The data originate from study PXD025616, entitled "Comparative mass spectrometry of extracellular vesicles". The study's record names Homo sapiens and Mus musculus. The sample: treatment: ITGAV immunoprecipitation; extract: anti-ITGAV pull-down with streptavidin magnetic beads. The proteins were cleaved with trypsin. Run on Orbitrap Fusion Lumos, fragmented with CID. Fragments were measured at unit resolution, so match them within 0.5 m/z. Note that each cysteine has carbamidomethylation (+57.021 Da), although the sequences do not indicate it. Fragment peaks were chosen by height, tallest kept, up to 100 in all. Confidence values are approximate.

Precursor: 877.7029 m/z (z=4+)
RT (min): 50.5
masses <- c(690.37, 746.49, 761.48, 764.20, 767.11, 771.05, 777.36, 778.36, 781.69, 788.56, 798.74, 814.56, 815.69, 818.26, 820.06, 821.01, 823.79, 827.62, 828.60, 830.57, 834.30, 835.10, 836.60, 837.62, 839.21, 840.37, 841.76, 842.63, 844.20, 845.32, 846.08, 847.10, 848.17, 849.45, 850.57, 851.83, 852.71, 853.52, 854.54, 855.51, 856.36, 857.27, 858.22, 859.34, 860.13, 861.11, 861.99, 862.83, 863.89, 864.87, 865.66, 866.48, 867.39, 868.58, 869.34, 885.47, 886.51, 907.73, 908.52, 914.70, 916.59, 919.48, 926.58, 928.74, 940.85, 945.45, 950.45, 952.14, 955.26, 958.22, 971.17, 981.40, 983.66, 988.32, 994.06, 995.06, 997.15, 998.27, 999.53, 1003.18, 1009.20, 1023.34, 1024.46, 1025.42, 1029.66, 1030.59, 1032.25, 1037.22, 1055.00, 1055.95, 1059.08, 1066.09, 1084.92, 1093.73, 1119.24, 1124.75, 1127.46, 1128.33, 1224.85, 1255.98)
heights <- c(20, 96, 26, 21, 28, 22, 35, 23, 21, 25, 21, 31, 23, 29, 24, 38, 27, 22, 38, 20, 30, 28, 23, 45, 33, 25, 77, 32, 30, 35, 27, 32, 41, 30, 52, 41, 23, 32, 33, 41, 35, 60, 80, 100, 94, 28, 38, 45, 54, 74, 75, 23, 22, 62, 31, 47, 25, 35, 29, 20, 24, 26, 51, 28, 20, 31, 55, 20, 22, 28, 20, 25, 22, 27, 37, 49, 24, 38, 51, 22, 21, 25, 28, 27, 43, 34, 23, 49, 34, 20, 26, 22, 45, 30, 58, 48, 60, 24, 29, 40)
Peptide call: KQGTIFLAGPPLVKAATGEEVSAEDLGGADLHCR (0.99)
Modifications: only the fixed ones
Molecular formula: C152H247N43O50S
Precursor error: -0.1 ppm
Explained intensity: 7%
Backbone bonds with an ion: 7 of 33
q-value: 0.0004
Precursor neutral mass: 3506.782 Da
Marked peaks: 885.47 y(8), 994.06 y(19)++, 1029.66 y(20)++, 788.56 b(7), 916.59 b(9), 940.85 b(19)++, 1255.98 b(25)++, 886.51 y(8) iso1